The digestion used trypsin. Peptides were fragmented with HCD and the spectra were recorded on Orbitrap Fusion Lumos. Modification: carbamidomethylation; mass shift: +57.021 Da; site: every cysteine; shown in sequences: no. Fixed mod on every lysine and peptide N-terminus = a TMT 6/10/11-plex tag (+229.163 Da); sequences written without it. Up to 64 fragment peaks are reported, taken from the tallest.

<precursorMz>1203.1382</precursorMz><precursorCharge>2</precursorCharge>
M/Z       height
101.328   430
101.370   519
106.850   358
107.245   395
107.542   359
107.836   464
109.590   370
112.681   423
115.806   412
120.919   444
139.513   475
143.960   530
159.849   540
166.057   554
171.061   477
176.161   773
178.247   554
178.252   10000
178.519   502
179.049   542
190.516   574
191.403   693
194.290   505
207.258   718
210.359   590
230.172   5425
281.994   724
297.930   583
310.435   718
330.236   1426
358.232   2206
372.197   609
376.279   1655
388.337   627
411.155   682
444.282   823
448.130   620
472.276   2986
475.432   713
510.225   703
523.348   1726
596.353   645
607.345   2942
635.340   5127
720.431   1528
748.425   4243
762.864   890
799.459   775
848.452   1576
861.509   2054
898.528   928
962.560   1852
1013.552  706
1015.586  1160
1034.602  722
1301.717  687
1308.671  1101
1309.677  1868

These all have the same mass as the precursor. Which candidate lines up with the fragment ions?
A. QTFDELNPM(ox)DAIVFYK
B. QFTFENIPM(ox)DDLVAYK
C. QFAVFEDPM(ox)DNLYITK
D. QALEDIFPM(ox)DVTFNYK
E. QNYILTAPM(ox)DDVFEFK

Answer: E, QNYILTAPM(ox)DDVFEFK.

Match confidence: 0.99
Fragment ions: intact tag (230.172) | a_1 (330.236) | b_1 (358.232) | y_1 (376.279) | a_2 (444.282) | b_2 (472.276) | y_2 (523.348) | a_3 (607.345) | b_3 (635.340) | a_4 (720.431) | b_4 (748.425) | y_4 (799.459) | b_5 (861.509) | y_5 (898.528) | b_6 (962.560) | y_6 (1013.552) | b_7-18 (1015.586) | y_9-64 (1308.671)